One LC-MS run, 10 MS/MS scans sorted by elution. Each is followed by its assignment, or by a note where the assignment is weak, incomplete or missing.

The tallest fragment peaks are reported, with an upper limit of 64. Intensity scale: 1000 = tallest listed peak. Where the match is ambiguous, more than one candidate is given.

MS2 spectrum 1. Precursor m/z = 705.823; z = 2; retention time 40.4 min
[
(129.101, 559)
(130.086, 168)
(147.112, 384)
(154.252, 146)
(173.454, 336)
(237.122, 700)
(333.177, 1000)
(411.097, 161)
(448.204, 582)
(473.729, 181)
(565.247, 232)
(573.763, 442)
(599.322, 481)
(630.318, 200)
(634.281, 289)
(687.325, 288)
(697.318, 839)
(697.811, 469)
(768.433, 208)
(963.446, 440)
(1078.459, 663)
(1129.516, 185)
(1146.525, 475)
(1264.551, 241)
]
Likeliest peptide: TYNQNRWN(+0.98)GEK
Chance of being right: 95%
Share of listed intensity explained: 74%; Bonds covered: 5 of 10; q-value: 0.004; Protein's organism: [Clostridium] asparagiforme
Ions assigned:
[
(129.101, 559) = y1-H2O
(130.086, 168) = y1-NH3
(147.112, 384) = y1
(154.252, 146) = ?
(173.454, 336) = ?
(237.122, 700) = a2
(333.177, 1000) = y3
(411.097, 161) = ?
(448.204, 582) = y4
(473.729, 181) = ?
(565.247, 232) = y9-NH3²⁺
(573.763, 442) = y9²⁺
(599.322, 481) = ?
(630.318, 200) = ?
(634.281, 289) = y5
(687.325, 288) = ?
(697.318, 839) = p-NH3²⁺
(697.811, 469) = ?
(768.433, 208) = ?
(963.446, 440) = b7
(1078.459, 663) = b8
(1129.516, 185) = y9-NH3
(1146.525, 475) = y9
(1264.551, 241) = b10
]

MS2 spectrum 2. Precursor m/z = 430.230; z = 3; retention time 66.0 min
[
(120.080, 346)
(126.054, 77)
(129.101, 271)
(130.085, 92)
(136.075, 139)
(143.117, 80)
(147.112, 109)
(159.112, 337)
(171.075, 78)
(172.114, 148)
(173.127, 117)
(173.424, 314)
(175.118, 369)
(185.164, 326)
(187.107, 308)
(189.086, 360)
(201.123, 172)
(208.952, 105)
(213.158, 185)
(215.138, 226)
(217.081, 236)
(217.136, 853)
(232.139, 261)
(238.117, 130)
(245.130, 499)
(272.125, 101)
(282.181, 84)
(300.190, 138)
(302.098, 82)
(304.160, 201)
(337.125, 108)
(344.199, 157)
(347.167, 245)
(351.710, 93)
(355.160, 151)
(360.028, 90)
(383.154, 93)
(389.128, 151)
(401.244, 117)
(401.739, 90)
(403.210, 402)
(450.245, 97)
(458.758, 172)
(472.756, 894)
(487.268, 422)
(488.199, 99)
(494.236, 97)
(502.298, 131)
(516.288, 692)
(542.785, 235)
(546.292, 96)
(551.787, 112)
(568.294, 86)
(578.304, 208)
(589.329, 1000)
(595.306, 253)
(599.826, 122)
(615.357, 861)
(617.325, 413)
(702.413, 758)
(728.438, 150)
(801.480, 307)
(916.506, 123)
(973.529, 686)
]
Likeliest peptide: VSEGDVIK(+58.01)VER
Chance of being right: 75%
Ions assigned:
[
(120.080, 346) = ?
(126.054, 77) = ?
(129.101, 271) = ?
(130.085, 92) = ?
(136.075, 139) = ?
(143.117, 80) = ?
(147.112, 109) = ?
(159.112, 337) = a2
(171.075, 78) = ?
(172.114, 148) = ?
(173.127, 117) = ?
(173.424, 314) = ?
(175.118, 369) = y1
(185.164, 326) = ?
(187.107, 308) = b2
(189.086, 360) = ?
(201.123, 172) = ?
(208.952, 105) = ?
(213.158, 185) = ?
(215.138, 226) = ?
(217.081, 236) = ?
(217.136, 853) = ?
(232.139, 261) = ?
(238.117, 130) = ?
(245.130, 499) = ?
(272.125, 101) = int GDV
(282.181, 84) = ?
(300.190, 138) = ?
(302.098, 82) = int EGD
(304.160, 201) = y2
(337.125, 108) = ?
(344.199, 157) = ?
(347.167, 245) = ?
(351.710, 93) = y5²⁺
(355.160, 151) = b4-H2O
(360.028, 90) = ?
(383.154, 93) = ?
(389.128, 151) = int SEGD
(401.244, 117) = y6²⁺
(401.739, 90) = ?
(403.210, 402) = ?
(450.245, 97) = y7-NH3²⁺
(458.758, 172) = y7²⁺
(472.756, 894) = ?
(487.268, 422) = y8²⁺
(488.199, 99) = b5
(494.236, 97) = ?
(502.298, 131) = ?
(516.288, 692) = ?
(542.785, 235) = y9-H2O²⁺
(546.292, 96) = ?
(551.787, 112) = y9²⁺
(568.294, 86) = ?
(578.304, 208) = ?
(589.329, 1000) = y4
(595.306, 253) = y10²⁺
(599.826, 122) = ?
(615.357, 861) = ?
(617.325, 413) = ?
(702.413, 758) = y5
(728.438, 150) = ?
(801.480, 307) = y6
(916.506, 123) = y7
(973.529, 686) = y8
]

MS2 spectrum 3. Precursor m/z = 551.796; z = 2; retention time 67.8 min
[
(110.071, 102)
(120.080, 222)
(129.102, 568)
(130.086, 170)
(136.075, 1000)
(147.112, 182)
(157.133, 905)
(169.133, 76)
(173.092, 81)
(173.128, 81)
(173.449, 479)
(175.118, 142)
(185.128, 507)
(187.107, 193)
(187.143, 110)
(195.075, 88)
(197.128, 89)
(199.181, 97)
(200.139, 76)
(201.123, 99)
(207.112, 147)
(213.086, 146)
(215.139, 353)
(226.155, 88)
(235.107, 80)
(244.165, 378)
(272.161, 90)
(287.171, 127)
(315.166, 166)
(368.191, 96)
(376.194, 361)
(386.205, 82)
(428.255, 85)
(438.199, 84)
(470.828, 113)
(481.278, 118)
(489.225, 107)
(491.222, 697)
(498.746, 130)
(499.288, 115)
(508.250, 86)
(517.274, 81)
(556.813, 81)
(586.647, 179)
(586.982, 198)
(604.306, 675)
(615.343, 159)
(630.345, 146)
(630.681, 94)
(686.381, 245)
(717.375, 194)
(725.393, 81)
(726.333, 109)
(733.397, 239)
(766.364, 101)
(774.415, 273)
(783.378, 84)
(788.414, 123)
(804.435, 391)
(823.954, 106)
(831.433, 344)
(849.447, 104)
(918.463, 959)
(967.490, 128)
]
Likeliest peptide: ALSGGLIN(+0.98)NSR
Chance of being right: 98%
Share of listed intensity explained: 43%; Bonds covered: 8 of 10; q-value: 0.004
Ions assigned:
[
(110.071, 102) = ?
(120.080, 222) = ?
(129.102, 568) = ?
(130.086, 170) = ?
(136.075, 1000) = ?
(147.112, 182) = ?
(157.133, 905) = a2
(169.133, 76) = ?
(173.092, 81) = ?
(173.128, 81) = int LS-CO
(173.449, 479) = ?
(175.118, 142) = y1
(185.128, 507) = b2
(187.107, 193) = ?
(187.143, 110) = ?
(195.075, 88) = ?
(197.128, 89) = ?
(199.181, 97) = ?
(200.139, 76) = ?
(201.123, 99) = int LS
(207.112, 147) = ?
(213.086, 146) = ?
(215.139, 353) = ?
(226.155, 88) = ?
(235.107, 80) = ?
(244.165, 378) = a3
(272.161, 90) = b3
(287.171, 127) = ?
(315.166, 166) = int LSGG
(368.191, 96) = b5-H2O
(376.194, 361) = y3
(386.205, 82) = b5
(428.255, 85) = ?
(438.199, 84) = ?
(470.828, 113) = ?
(481.278, 118) = b6-H2O
(489.225, 107) = ?
(491.222, 697) = y4
(498.746, 130) = ?
(499.288, 115) = b6
(508.250, 86) = ?
(517.274, 81) = ?
(556.813, 81) = ?
(586.647, 179) = ?
(586.982, 198) = ?
(604.306, 675) = y5
(615.343, 159) = ?
(630.345, 146) = ?
(630.681, 94) = ?
(686.381, 245) = ?
(717.375, 194) = ?
(725.393, 81) = ?
(726.333, 109) = ?
(733.397, 239) = ?
(766.364, 101) = ?
(774.415, 273) = y7
(783.378, 84) = ?
(788.414, 123) = ?
(804.435, 391) = ?
(823.954, 106) = ?
(831.433, 344) = y8
(849.447, 104) = ?
(918.463, 959) = y9
(967.490, 128) = ?
]

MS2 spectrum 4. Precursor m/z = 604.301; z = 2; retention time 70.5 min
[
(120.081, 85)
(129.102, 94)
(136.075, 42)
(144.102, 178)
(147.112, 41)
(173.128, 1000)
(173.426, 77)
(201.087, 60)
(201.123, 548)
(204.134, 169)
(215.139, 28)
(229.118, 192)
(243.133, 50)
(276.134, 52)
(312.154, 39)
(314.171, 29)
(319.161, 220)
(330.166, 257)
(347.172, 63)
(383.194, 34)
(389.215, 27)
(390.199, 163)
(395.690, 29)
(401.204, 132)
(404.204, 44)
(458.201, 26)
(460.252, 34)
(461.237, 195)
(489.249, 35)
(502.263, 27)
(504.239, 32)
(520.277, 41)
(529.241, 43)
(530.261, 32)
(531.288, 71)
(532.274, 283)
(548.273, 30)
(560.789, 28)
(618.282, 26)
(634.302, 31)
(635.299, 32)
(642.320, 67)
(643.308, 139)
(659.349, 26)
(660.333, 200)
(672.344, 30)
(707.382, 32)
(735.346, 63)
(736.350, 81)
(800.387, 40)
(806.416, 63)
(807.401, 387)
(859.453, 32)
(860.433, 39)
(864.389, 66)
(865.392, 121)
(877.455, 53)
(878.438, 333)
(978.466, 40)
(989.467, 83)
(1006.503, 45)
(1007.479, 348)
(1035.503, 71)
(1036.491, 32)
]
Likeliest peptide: SLEAFQAAAN(+0.98)GK
Chance of being right: 99%
Share of listed intensity explained: 75%; Bonds covered: 11 of 11; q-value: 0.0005
Ions assigned:
[
(120.081, 85) = imm F
(129.102, 94) = y1-H2O
(136.075, 42) = ?
(144.102, 178) = ?
(147.112, 41) = y1
(173.128, 1000) = a2
(173.426, 77) = ?
(201.087, 60) = int EA
(201.123, 548) = b2
(204.134, 169) = y2
(215.139, 28) = int LE-CO
(229.118, 192) = ?
(243.133, 50) = int LE
(276.134, 52) = int FQ
(312.154, 39) = b3-H2O
(314.171, 29) = int LEA
(319.161, 220) = y3
(330.166, 257) = b3
(347.172, 63) = int AFQ
(383.194, 34) = b4-H2O
(389.215, 27) = ?
(390.199, 163) = y4
(395.690, 29) = y8-NH3²⁺
(401.204, 132) = b4
(404.204, 44) = y8²⁺
(458.201, 26) = ?
(460.252, 34) = ?
(461.237, 195) = y5
(489.249, 35) = ?
(502.263, 27) = ?
(504.239, 32) = y10²⁺
(520.277, 41) = a5
(529.241, 43) = ?
(530.261, 32) = b5-H2O
(531.288, 71) = ?
(532.274, 283) = y6
(548.273, 30) = b5
(560.789, 28) = y11²⁺
(618.282, 26) = ?
(634.302, 31) = ?
(635.299, 32) = ?
(642.320, 67) = ?
(643.308, 139) = y7-NH3
(659.349, 26) = ?
(660.333, 200) = y7
(672.344, 30) = ?
(707.382, 32) = ?
(735.346, 63) = ?
(736.350, 81) = ?
(800.387, 40) = ?
(806.416, 63) = ?
(807.401, 387) = y8
(859.453, 32) = ?
(860.433, 39) = ?
(864.389, 66) = ?
(865.392, 121) = ?
(877.455, 53) = ?
(878.438, 333) = y9
(978.466, 40) = ?
(989.467, 83) = y10-H2O
(1006.503, 45) = ?
(1007.479, 348) = y10
(1035.503, 71) = ?
(1036.491, 32) = ?
]

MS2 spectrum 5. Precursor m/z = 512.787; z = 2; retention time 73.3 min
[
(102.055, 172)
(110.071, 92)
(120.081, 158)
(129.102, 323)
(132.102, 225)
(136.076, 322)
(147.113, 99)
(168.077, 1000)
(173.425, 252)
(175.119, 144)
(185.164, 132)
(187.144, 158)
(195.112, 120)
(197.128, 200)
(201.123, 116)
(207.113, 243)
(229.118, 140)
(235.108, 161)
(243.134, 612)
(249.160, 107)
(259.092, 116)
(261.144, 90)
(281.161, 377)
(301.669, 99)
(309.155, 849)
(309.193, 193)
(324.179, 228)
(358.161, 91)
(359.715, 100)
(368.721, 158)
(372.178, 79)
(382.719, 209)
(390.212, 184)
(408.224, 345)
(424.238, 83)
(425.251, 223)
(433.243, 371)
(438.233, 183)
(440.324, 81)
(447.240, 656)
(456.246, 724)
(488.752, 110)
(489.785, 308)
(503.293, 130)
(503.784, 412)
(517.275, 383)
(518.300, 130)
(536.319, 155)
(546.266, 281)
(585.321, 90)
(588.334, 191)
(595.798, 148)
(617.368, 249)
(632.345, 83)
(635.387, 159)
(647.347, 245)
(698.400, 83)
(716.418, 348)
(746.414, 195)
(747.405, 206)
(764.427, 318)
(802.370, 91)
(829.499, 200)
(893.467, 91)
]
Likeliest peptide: no confident match

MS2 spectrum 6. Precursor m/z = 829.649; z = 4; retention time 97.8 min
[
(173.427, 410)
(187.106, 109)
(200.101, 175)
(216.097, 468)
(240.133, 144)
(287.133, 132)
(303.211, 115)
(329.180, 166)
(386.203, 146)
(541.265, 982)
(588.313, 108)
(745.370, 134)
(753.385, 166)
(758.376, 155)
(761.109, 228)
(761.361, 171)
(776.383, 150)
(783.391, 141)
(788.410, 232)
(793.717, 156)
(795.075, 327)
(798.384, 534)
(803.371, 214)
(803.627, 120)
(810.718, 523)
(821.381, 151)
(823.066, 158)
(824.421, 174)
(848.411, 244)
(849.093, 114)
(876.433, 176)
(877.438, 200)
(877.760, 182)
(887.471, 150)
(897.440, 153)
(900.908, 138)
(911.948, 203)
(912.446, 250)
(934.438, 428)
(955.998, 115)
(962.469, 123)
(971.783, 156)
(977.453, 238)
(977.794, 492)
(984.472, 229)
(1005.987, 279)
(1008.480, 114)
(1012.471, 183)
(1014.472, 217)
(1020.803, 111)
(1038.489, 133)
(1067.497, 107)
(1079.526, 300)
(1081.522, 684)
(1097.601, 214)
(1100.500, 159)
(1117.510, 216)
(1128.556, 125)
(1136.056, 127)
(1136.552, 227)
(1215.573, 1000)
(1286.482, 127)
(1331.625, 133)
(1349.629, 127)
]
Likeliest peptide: VSAQEGNSLPVSAFKDYVD(-18.01)GSTPSGSSAYEKR
Chance of being right: 15%
Other possibilities: VSAQEGNSLPVSAFKD(-18.01)YVDGSTPSGSSAYEKR (15%)
Ions assigned, assuming the first:
[
(173.427, 410) = ?
(187.106, 109) = b2
(200.101, 175) = int AQ
(216.097, 468) = ?
(240.133, 144) = b3-H2O
(287.133, 132) = int SAQ
(303.211, 115) = y2
(329.180, 166) = ?
(386.203, 146) = b4
(541.265, 982) = y10²⁺
(588.313, 108) = ?
(745.370, 134) = ?
(753.385, 166) = y6
(758.376, 155) = b15²⁺
(761.109, 228) = ?
(761.361, 171) = ?
(776.383, 150) = ?
(783.391, 141) = ?
(788.410, 232) = ?
(793.717, 156) = ?
(795.075, 327) = ?
(798.384, 534) = ?
(803.371, 214) = ?
(803.627, 120) = ?
(810.718, 523) = y23³⁺
(821.381, 151) = ?
(823.066, 158) = ?
(824.421, 174) = ?
(848.411, 244) = y24³⁺
(849.093, 114) = ?
(876.433, 176) = ?
(877.438, 200) = y25³⁺
(877.760, 182) = ?
(887.471, 150) = ?
(897.440, 153) = y8
(900.908, 138) = y17²⁺
(911.948, 203) = ?
(912.446, 250) = ?
(934.438, 428) = y27³⁺
(955.998, 115) = ?
(962.469, 123) = ?
(971.783, 156) = ?
(977.453, 238) = y28³⁺
(977.794, 492) = y28³⁺ iso1
(984.472, 229) = y9
(1005.987, 279) = ?
(1008.480, 114) = ?
(1012.471, 183) = ?
(1014.472, 217) = ?
(1020.803, 111) = ?
(1038.489, 133) = y19²⁺
(1067.497, 107) = b21²⁺
(1079.526, 300) = ?
(1081.522, 684) = y10
(1097.601, 214) = ?
(1100.500, 159) = ?
(1117.510, 216) = y21²⁺
(1128.556, 125) = ?
(1136.056, 127) = ?
(1136.552, 227) = ?
(1215.573, 1000) = y23²⁺
(1286.482, 127) = ?
(1331.625, 133) = ?
(1349.629, 127) = ?
]

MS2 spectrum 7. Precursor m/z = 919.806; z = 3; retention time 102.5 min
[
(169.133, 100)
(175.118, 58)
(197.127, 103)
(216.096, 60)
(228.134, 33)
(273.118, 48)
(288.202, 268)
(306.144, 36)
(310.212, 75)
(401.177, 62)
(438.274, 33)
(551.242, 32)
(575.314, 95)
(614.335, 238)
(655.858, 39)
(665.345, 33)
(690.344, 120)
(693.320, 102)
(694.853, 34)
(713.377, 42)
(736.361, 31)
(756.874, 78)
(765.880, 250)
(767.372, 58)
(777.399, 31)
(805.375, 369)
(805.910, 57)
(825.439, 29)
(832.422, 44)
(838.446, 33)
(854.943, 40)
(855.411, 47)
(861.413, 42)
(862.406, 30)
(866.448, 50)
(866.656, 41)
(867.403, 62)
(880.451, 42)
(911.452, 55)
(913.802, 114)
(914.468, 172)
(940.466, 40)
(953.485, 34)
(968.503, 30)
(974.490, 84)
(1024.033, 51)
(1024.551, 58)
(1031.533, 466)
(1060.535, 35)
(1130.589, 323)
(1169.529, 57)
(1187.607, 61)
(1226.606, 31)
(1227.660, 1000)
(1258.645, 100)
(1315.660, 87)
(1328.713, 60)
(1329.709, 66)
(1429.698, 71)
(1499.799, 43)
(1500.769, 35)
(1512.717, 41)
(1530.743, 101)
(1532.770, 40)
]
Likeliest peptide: AAYSS(+27.99)GKPALGVGAGNTPVIIDDTADIR
Chance of being right: 40%
Other possibilities: AAYS(+27.99)SGKPALGVGAGNTPVIIDDTADIR (40%)
Protein's organism: Enterocloster citroniae
Ions assigned, assuming the first:
[
(169.133, 100) = int PV-CO
(175.118, 58) = y1
(197.127, 103) = int PV
(216.096, 60) = int NT
(228.134, 33) = int VGA
(273.118, 48) = int GNT
(288.202, 268) = y2
(306.144, 36) = b3
(310.212, 75) = int PVI
(401.177, 62) = ?
(438.274, 33) = int PALGV
(551.242, 32) = ?
(575.314, 95) = y5
(614.335, 238) = y11²⁺
(655.858, 39) = y12-H2O²⁺
(665.345, 33) = ?
(690.344, 120) = y6
(693.320, 102) = b7
(694.853, 34) = ?
(713.377, 42) = y13-NH3²⁺
(736.361, 31) = ?
(756.874, 78) = b17-H2O²⁺
(765.880, 250) = b17²⁺
(767.372, 58) = ?
(777.399, 31) = y15-NH3²⁺
(805.375, 369) = y7
(805.910, 57) = b18-NH3²⁺
(825.439, 29) = ?
(832.422, 44) = ?
(838.446, 33) = ?
(854.943, 40) = b19-H2O²⁺
(855.411, 47) = ?
(861.413, 42) = b9
(862.406, 30) = ?
(866.448, 50) = ?
(866.656, 41) = ?
(867.403, 62) = ?
(880.451, 42) = ?
(911.452, 55) = ?
(913.802, 114) = p-H2O³⁺
(914.468, 172) = ?
(940.466, 40) = ?
(953.485, 34) = ?
(968.503, 30) = b21-NH3²⁺
(974.490, 84) = b10
(1024.033, 51) = y21-H2O²⁺
(1024.551, 58) = y21-NH3²⁺
(1031.533, 466) = b11
(1060.535, 35) = ?
(1130.589, 323) = b12
(1169.529, 57) = ?
(1187.607, 61) = b13
(1226.606, 31) = b26-H2O²⁺
(1227.660, 1000) = y11
(1258.645, 100) = b14
(1315.660, 87) = b15
(1328.713, 60) = y12
(1329.709, 66) = y12 iso1
(1429.698, 71) = b16
(1499.799, 43) = y14
(1500.769, 35) = ?
(1512.717, 41) = b17-H2O
(1530.743, 101) = b17
(1532.770, 40) = ?
]

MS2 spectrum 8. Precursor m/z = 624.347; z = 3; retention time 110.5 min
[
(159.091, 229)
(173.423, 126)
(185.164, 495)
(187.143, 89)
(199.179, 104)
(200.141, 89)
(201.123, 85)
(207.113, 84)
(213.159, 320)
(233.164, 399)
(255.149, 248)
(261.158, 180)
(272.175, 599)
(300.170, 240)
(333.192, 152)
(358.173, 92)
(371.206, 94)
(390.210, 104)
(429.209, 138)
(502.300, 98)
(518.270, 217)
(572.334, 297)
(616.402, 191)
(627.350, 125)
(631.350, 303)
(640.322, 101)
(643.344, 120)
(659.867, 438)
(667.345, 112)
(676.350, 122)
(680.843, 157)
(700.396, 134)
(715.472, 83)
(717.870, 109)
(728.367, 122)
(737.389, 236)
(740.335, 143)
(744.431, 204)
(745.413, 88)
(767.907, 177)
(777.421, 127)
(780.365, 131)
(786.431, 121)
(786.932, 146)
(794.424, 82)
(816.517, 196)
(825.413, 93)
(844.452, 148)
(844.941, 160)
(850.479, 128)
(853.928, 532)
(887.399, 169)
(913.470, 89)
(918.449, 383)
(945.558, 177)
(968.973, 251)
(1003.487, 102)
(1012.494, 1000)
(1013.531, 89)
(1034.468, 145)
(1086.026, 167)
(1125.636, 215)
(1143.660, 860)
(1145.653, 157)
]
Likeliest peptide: WLATGAQPTETVGK(+58.01)LLK
Chance of being right: 70%
Ions assigned:
[
(159.091, 229) = imm W
(173.423, 126) = ?
(185.164, 495) = ?
(187.143, 89) = y3²⁺
(199.179, 104) = ?
(200.141, 89) = ?
(201.123, 85) = ?
(207.113, 84) = ?
(213.159, 320) = ?
(233.164, 399) = ?
(255.149, 248) = ?
(261.158, 180) = ?
(272.175, 599) = a2
(300.170, 240) = b2
(333.192, 152) = ?
(358.173, 92) = int TGAQ
(371.206, 94) = b3
(390.210, 104) = ?
(429.209, 138) = ?
(502.300, 98) = ?
(518.270, 217) = ?
(572.334, 297) = y10²⁺
(616.402, 191) = y5
(627.350, 125) = y11-H2O²⁺
(631.350, 303) = ?
(640.322, 101) = ?
(643.344, 120) = ?
(659.867, 438) = ?
(667.345, 112) = ?
(676.350, 122) = ?
(680.843, 157) = ?
(700.396, 134) = y13²⁺
(715.472, 83) = y6
(717.870, 109) = ?
(728.367, 122) = b7
(737.389, 236) = ?
(740.335, 143) = ?
(744.431, 204) = ?
(745.413, 88) = ?
(767.907, 177) = ?
(777.421, 127) = y15-H2O²⁺
(780.365, 131) = ?
(786.431, 121) = y15²⁺
(786.932, 146) = y15²⁺ iso1
(794.424, 82) = ?
(816.517, 196) = y7
(825.413, 93) = ?
(844.452, 148) = ?
(844.941, 160) = ?
(850.479, 128) = ?
(853.928, 532) = ?
(887.399, 169) = ?
(913.470, 89) = ?
(918.449, 383) = ?
(945.558, 177) = y8
(968.973, 251) = ?
(1003.487, 102) = ?
(1012.494, 1000) = ?
(1013.531, 89) = ?
(1034.468, 145) = ?
(1086.026, 167) = ?
(1125.636, 215) = y10-H2O
(1143.660, 860) = y10
(1145.653, 157) = ?
]

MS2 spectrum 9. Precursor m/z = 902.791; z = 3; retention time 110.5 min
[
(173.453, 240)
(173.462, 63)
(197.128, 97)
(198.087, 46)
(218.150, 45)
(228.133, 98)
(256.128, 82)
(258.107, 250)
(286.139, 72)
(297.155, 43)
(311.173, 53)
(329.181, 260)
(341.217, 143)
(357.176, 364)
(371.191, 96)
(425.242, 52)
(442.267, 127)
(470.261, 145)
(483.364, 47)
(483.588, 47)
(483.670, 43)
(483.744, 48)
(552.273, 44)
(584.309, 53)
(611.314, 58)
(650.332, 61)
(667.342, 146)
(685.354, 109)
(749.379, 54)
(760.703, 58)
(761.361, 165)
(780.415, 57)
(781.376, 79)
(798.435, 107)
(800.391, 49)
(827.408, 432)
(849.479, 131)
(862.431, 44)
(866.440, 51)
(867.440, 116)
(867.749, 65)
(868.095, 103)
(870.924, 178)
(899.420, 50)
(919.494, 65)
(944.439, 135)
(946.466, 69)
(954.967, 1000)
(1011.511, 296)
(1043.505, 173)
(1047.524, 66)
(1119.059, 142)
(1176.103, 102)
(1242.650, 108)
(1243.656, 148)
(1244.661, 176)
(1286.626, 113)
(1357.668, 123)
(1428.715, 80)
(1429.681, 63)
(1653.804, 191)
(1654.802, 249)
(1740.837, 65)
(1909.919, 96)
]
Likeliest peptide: AGEVIGSALPASPGAAAGK(+58.01)VYFTADEAK
Chance of being right: 75%
Ions assigned:
[
(173.453, 240) = ?
(173.462, 63) = ?
(197.128, 97) = ?
(198.087, 46) = ?
(218.150, 45) = y2
(228.133, 98) = ?
(256.128, 82) = int PAS
(258.107, 250) = b3
(286.139, 72) = int GEV
(297.155, 43) = int PGAA
(311.173, 53) = ?
(329.181, 260) = y3-H2O
(341.217, 143) = ?
(357.176, 364) = b4
(371.191, 96) = ?
(425.242, 52) = ?
(442.267, 127) = a5
(470.261, 145) = b5
(483.364, 47) = ?
(483.588, 47) = ?
(483.670, 43) = ?
(483.744, 48) = ?
(552.273, 44) = ?
(584.309, 53) = ?
(611.314, 58) = ?
(650.332, 61) = ?
(667.342, 146) = b8-H2O
(685.354, 109) = b8
(749.379, 54) = ?
(760.703, 58) = ?
(761.361, 165) = ?
(780.415, 57) = b9-H2O
(781.376, 79) = y7
(798.435, 107) = b9
(800.391, 49) = ?
(827.408, 432) = y16²⁺
(849.479, 131) = ?
(862.431, 44) = ?
(866.440, 51) = ?
(867.440, 116) = ?
(867.749, 65) = ?
(868.095, 103) = ?
(870.924, 178) = y17²⁺
(899.420, 50) = ?
(919.494, 65) = ?
(944.439, 135) = y8
(946.466, 69) = y19-NH3²⁺
(954.967, 1000) = y19²⁺
(1011.511, 296) = y20²⁺
(1043.505, 173) = y9
(1047.524, 66) = ?
(1119.059, 142) = y23²⁺
(1176.103, 102) = ?
(1242.650, 108) = ?
(1243.656, 148) = ?
(1244.661, 176) = ?
(1286.626, 113) = y11
(1357.668, 123) = y12
(1428.715, 80) = y13
(1429.681, 63) = ?
(1653.804, 191) = y16
(1654.802, 249) = y16 iso1
(1740.837, 65) = y17
(1909.919, 96) = ?
]

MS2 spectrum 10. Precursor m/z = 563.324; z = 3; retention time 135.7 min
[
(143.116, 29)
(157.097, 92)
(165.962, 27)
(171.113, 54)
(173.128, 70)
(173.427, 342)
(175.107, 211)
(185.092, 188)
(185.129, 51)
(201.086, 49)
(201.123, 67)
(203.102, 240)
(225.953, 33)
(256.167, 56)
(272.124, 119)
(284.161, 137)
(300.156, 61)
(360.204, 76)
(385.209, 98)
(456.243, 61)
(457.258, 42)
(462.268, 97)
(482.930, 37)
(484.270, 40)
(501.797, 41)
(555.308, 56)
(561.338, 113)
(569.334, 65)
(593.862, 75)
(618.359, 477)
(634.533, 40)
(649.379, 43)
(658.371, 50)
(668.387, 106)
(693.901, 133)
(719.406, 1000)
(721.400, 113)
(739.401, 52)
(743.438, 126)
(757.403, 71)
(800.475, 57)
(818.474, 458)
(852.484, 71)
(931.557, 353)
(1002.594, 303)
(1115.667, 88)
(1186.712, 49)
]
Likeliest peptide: TTVAEALALVTGVTK(+58.01)R
Chance of being right: 70%
Ions assigned:
[
(143.116, 29) = int VA-CO
(157.097, 92) = int GV
(165.962, 27) = ?
(171.113, 54) = int VA
(173.128, 70) = int TV-CO
(173.427, 342) = ?
(175.107, 211) = a2
(185.092, 188) = b2-H2O
(185.129, 51) = int AL
(201.086, 49) = int AE
(201.123, 67) = int TV
(203.102, 240) = b2
(225.953, 33) = ?
(256.167, 56) = int ALA
(272.124, 119) = int AEA
(284.161, 137) = b3-H2O
(300.156, 61) = int VAE
(360.204, 76) = y6²⁺
(385.209, 98) = int AEAL
(456.243, 61) = ?
(457.258, 42) = ?
(462.268, 97) = y3
(482.930, 37) = ?
(484.270, 40) = ?
(501.797, 41) = y9²⁺
(555.308, 56) = ?
(561.338, 113) = y4
(569.334, 65) = ?
(593.862, 75) = y11²⁺
(618.359, 477) = y5
(634.533, 40) = ?
(649.379, 43) = y12-H2O²⁺
(658.371, 50) = ?
(668.387, 106) = ?
(693.901, 133) = y13²⁺
(719.406, 1000) = y6
(721.400, 113) = ?
(739.401, 52) = b8-H2O
(743.438, 126) = y14²⁺
(757.403, 71) = b8
(800.475, 57) = y7-H2O
(818.474, 458) = y7
(852.484, 71) = b9-H2O
(931.557, 353) = y8
(1002.594, 303) = y9
(1115.667, 88) = y10
(1186.712, 49) = y11
]

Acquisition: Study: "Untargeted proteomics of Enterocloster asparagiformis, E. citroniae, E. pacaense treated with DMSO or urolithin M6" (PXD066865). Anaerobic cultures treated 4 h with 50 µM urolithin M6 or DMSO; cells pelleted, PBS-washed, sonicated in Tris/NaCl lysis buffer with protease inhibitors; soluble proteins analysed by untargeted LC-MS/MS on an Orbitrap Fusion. The sample: material: cell lysate; treatment: vehicle (DMSO); time: 4 h. Proteolysis: trypsin. Instrument used: Orbitrap Fusion.